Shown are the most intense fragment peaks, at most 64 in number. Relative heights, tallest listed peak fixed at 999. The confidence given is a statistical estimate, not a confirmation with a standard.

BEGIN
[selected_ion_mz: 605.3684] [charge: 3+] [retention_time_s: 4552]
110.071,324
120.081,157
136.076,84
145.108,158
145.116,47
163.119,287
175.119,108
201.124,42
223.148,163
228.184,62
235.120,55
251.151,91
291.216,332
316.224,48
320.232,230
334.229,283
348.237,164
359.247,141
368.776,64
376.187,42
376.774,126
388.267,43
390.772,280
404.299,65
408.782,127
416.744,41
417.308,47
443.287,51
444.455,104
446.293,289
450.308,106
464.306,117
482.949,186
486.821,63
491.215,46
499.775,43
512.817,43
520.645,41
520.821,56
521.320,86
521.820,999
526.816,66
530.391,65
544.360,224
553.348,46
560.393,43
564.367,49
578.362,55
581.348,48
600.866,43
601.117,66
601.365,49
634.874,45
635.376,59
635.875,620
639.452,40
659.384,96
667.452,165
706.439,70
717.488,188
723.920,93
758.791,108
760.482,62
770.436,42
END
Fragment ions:
y1	291.216
y2	348.237
y3 2+	223.148
y4	544.360
y5	659.384
b1	417.308
b2	530.391
b3	667.452
b3 2+	334.229
b4 2+	390.772
b5 2+	464.306
b6 2+	521.820
b7 2+	578.362
b8 2+	635.875
b6-H2O 2+	512.817
a3	639.452
internal-IH	251.151
internal-LFD	376.187
internal-FDID	491.215
imm(H)	110.071
imm(F)	120.081
What it could be:
1) (itraq4)-K(itraq4)IHLFDIDVPGK(itraq4)	very high, 99%
Mods: an iTRAQ 4-plex tag on the N-terminus, an iTRAQ 4-plex tag on K1 and an iTRAQ 4-plex tag on K12; Formula: C77[13C]9H140N19[15N]3O20; Monoisotopic mass: 1813.0827 Da; Bonds covered: 11 of 11; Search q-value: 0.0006; From protein: Omega-amidase NIT2 (NIT2, Q9NQR4); Precursor neutral mass: 1813.083 Da; Order not shown by the fragments: none

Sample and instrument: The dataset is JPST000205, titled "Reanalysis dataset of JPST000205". Organism of origin: Homo sapiens. Conditions of this sample: strain: HCT116; material: cells; health: colorectal cancer; itraq mix: metastatic clone (116, 117) vs non-metastatic parent clone (114, 115). The protein sample was treated with trypsin for digestion. Analysis was carried out on LTQ Orbitrap Velos.